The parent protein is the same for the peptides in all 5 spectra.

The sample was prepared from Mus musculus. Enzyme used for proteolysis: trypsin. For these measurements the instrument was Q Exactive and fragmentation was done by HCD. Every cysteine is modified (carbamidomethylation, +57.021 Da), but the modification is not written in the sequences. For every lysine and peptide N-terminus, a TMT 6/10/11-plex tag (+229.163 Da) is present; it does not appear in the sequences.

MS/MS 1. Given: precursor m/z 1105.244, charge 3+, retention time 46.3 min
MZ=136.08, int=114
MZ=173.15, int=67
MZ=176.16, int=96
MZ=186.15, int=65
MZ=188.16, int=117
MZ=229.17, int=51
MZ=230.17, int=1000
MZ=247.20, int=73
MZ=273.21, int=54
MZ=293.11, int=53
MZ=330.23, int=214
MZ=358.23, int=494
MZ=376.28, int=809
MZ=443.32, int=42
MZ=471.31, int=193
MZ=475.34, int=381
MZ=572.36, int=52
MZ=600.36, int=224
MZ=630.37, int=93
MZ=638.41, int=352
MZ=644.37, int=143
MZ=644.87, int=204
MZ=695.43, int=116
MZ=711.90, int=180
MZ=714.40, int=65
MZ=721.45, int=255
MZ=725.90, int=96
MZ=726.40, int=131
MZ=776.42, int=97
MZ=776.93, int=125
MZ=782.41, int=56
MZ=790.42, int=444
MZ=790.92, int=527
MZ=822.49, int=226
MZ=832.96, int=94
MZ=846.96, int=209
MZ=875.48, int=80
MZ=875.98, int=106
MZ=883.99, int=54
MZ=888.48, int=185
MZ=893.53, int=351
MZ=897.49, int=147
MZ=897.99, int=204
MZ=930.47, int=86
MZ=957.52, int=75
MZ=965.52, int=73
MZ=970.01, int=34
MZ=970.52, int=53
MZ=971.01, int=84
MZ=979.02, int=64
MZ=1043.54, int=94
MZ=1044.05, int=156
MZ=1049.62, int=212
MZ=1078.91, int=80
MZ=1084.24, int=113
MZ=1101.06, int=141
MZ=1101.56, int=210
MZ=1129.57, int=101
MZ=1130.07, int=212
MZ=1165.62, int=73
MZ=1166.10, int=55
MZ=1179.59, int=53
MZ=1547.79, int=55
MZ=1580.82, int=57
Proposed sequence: QLENSEKYEITYEDGVATM[+15.9949]YVK
Match probability: 0.99
Identified fragments: immonium Y 136.08; intact tag 230.17; int. YE 293.11; a1 330.23; b1 358.23; y1 376.28; a2 443.32; b2 471.31; y2 475.34; a3 572.36; b3 600.36; y3 638.41; b7++ 644.37; b7++ isotope 644.87; b4 714.40; y4-CH4SO 721.45; b8++ 725.90; b8++ isotope 726.40; b9++ 790.42; b9++ isotope 790.92; y5-CH4SO 822.49; b10++ 846.96; b11-H2O++ 888.48; y6-CH4SO 893.53; b11++ 897.49; b11++ isotope 897.99; b6 930.47; y6 957.52; b12-H2O++ 970.01; b12-H2O++ isotope 970.52; b12-H2O++ 2nd isotope 971.01; b12++ 979.02; b13++ 1043.54; b13++ isotope 1044.05; y8-CH4SO 1049.62; b14++ 1101.06; b14++ isotope 1101.56; b15++ 1129.57; b15++ isotope 1130.07

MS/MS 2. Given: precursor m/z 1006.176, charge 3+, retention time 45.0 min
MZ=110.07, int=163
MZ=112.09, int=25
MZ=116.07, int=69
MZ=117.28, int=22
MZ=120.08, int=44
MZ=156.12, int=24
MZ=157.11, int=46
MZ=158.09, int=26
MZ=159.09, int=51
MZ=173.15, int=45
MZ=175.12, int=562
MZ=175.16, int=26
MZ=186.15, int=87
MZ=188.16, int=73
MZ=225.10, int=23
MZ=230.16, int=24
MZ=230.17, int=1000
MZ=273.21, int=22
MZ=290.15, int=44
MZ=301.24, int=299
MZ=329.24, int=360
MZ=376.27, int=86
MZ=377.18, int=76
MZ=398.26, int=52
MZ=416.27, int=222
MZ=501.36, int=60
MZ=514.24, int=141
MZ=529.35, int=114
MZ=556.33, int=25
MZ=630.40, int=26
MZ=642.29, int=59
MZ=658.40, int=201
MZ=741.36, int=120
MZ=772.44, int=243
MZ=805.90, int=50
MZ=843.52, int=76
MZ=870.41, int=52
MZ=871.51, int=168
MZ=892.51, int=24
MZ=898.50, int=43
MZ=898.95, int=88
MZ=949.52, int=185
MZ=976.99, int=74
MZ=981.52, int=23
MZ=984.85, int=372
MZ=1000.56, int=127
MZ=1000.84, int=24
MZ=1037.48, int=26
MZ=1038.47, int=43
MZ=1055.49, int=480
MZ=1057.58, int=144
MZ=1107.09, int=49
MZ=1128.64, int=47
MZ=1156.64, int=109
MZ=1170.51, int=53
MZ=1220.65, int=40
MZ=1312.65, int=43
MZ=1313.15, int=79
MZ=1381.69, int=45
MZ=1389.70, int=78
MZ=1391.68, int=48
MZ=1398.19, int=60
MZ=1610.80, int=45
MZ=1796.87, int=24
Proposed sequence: VSLENVEGVWM[+15.9949]KDGQEVQHSDR
Match probability: 0.98
Identified fragments: immonium H 110.07; immonium R-NH3 112.09; y1-H2O 157.11; y1-NH3 158.09; immonium W 159.09; y1 175.12; int. HS 225.10; intact tag 230.17; y2 290.15; a1 301.24; b1 329.24; y3 377.18; b2-H2O 398.26; b2 416.27; a3 501.36; y4 514.24; b3 529.35; a4 630.40; y5 642.29; b4 658.40; y6 741.36; b5 772.44; a6 843.52; y7 870.41; b6 871.51; b13++ 981.52; precursor-CH4SO+++ 984.85; b7 1000.56; y9-H2O 1037.48; y9-NH3 1038.47; y9 1055.49; b8 1057.58; a9 1128.64; b9 1156.64; y10 1170.51

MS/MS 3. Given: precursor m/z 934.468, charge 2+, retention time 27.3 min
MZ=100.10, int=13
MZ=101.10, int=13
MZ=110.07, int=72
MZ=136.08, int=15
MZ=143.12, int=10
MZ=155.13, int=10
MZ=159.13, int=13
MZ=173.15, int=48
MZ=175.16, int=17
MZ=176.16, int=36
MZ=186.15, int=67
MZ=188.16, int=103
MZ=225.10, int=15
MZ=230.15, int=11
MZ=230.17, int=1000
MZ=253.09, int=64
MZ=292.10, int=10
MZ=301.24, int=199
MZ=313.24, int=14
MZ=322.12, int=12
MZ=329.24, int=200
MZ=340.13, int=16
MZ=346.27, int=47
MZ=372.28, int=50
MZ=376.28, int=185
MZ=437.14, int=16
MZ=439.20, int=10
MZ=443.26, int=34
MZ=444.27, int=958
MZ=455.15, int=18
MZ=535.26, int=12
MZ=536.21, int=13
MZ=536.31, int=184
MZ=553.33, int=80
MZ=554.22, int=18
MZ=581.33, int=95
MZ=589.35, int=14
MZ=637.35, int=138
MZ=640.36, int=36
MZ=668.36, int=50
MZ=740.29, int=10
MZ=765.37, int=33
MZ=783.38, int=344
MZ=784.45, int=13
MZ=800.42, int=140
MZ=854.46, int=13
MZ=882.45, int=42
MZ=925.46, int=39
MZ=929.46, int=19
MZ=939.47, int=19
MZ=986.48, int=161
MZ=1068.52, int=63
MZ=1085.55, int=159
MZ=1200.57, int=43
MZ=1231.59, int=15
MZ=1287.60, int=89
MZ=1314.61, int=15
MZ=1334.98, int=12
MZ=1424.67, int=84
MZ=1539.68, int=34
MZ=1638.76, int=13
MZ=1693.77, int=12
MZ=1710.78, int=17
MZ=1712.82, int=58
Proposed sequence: VDHSDVGEYTCK
Match probability: 0.99
Identified fragments: immonium H 110.07; immonium Y 136.08; int. HS 225.10; intact tag 230.17; int. DH 253.09; a1 301.24; int. DHS-H2O 322.12; b1 329.24; int. DHS 340.13; y1 376.28; int. HSDV 439.20; b2 444.27; int. DHSD 455.15; y2 536.31; a3 553.33; b3 581.33; y3 637.35; a4 640.36; b4 668.36; b5-H2O 765.37; b5 783.38; y4 800.42; a6 854.46; b6 882.45; precursor-H2O++ 925.46; y5 929.46; b7 939.47; y6 986.48; b8 1068.52; y7 1085.55; y8 1200.57; b9 1231.59; y9 1287.60; b10-H2O 1314.61; y10 1424.67; y11 1539.68

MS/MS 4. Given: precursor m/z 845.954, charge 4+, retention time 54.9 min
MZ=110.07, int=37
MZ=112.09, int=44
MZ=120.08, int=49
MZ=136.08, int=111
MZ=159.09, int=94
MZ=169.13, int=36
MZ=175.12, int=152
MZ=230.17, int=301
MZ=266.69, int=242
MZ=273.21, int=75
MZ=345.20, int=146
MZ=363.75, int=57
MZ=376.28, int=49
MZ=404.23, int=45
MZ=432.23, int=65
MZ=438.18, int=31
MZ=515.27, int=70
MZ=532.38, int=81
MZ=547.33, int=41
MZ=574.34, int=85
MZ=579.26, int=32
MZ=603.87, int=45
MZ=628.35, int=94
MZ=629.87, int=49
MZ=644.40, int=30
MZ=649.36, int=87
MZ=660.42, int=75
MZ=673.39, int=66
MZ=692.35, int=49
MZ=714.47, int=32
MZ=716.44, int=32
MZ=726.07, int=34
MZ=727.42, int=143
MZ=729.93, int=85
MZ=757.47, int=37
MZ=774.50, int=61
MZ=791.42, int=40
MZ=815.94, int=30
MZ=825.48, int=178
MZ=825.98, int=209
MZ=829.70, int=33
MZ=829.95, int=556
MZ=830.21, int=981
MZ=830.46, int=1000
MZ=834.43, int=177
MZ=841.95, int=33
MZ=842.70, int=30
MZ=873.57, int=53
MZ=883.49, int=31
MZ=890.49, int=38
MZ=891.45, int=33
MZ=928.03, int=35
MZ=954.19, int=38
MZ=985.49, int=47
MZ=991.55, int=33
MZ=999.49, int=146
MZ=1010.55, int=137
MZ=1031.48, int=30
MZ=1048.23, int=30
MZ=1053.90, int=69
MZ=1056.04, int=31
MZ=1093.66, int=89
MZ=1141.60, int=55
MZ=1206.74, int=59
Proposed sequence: DSM[+15.9949]IVVWERPASDGGSEILGYVLEKR
Match probability: 0.99
Identified fragments: immonium R-NH3 112.09; immonium Y 136.08; immonium W 159.09; y1 175.12; intact tag 230.17; y2++ 266.69; b1 345.20; a2 404.23; b2 432.23; b3-CH4SO 515.27; y2 532.38; y7++ 547.33; b3 579.26; y8++ 603.87; b4-CH4SO 628.35; y3-NH3 644.40; y9++ 660.42; b4 692.35; y18+++ 726.07; b5-CH4SO 727.42; y4-NH3 757.47; y4 774.50; b5 791.42; y13++ 825.48; y13++ isotope 825.98; precursor-CH4SO++++ 829.95; precursor-CH4SO++++ isotope 830.21; precursor-CH4SO++++ 2nd isotope 830.46; y5 873.57; b6 890.49; y17++ 1010.55; b17++ 1031.48; y7 1093.66; y8 1206.74

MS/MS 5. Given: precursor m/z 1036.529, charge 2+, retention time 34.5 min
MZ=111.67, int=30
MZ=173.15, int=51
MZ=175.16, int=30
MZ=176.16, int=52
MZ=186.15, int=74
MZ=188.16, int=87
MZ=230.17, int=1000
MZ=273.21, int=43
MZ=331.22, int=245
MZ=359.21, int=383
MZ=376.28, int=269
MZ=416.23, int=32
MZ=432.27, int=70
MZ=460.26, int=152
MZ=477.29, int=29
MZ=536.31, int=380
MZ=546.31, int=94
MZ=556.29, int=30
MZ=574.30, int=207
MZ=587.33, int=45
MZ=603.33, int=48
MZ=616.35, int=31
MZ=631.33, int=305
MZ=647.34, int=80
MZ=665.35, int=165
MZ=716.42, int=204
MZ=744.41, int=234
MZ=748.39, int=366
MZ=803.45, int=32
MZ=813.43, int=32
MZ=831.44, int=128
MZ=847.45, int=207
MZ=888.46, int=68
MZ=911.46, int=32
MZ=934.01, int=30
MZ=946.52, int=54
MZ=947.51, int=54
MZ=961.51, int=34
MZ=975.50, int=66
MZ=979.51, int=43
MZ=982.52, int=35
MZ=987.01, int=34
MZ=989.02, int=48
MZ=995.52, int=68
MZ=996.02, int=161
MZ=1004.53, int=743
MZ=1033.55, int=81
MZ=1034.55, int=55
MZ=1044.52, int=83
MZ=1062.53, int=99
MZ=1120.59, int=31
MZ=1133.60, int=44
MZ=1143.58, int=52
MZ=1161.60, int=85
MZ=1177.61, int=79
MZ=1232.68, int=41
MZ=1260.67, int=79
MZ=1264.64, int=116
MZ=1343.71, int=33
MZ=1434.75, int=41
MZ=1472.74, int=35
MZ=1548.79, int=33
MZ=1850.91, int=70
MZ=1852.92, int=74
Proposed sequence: ETNGLSGSSVVM[+15.9949]ECK
Match probability: 0.99
Identified fragments: intact tag 230.17; a1 331.22; b1 359.21; y1 376.28; a2 432.27; b2 460.26; y2 536.31; a3 546.31; b3-H2O 556.29; b3 574.30; a4 603.33; b4 631.33; y3-H2O 647.34; y3 665.35; a5 716.42; b5 744.41; y4-CH4SO 748.39; a6 803.45; b6-H2O 813.43; b6 831.44; y5-CH4SO 847.45; b7 888.46; y5 911.46; y6-CH4SO 946.52; a8 947.51; b8 975.50; precursor-CH4SO++ 1004.53; y7-CH4SO 1033.55; b9-H2O 1044.52; b9 1062.53; y8-CH4SO 1120.59; a10 1133.60; b10-H2O 1143.58; b10 1161.60; y9-CH4SO 1177.61; a11 1232.68; b11 1260.67; y10-CH4SO 1264.64; b12-CH4SO 1343.71; y12-CH4SO 1434.75; b13-CH4SO 1472.74; y13-CH4SO 1548.79

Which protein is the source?
Titin (Ttn, A2ASS6).